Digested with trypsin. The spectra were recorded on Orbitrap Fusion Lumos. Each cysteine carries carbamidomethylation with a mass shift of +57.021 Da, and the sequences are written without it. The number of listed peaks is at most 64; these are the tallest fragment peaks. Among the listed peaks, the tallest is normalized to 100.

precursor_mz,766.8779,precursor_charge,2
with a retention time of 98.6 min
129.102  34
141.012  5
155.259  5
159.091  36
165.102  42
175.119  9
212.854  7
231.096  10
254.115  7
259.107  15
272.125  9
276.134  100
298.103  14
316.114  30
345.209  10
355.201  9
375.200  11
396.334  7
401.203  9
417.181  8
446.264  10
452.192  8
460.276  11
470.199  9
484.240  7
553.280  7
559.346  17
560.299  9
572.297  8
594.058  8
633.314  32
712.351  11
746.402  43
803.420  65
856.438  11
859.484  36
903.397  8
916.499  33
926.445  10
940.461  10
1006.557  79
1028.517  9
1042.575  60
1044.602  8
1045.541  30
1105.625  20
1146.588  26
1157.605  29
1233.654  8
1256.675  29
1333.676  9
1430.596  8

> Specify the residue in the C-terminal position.
Arginine (R)

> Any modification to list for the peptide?
No modification to report.

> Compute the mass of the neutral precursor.
Using (m/z − 1.00728) × 2, the mass is 1531.741 Da.

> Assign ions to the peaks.
175.119 = y(1) +R, 633.314 = y(6), 746.402 = y(7) +L, 803.420 = y(8) +G, 916.499 = y(9) +L, 1045.541 = y(10) +E, 1146.588 = y(11) +T, 1028.517 = y(10)-NH3, 470.199 = b(4)-H2O, 401.203 = int TELG, 159.091 = imm W

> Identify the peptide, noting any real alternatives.
EAWTELGLGMAQAR
Chance of being right: 99%
Further peaks fit a co-eluting peptide: FQVDPSGEIVELAK (2+, m/z 766.40): 276.134 = b(2), 375.200 = b(3), 460.276 = y(4), 559.346 = y(5), 1042.575 = y(10), 1157.605 = y(11), 1256.675 = y(12)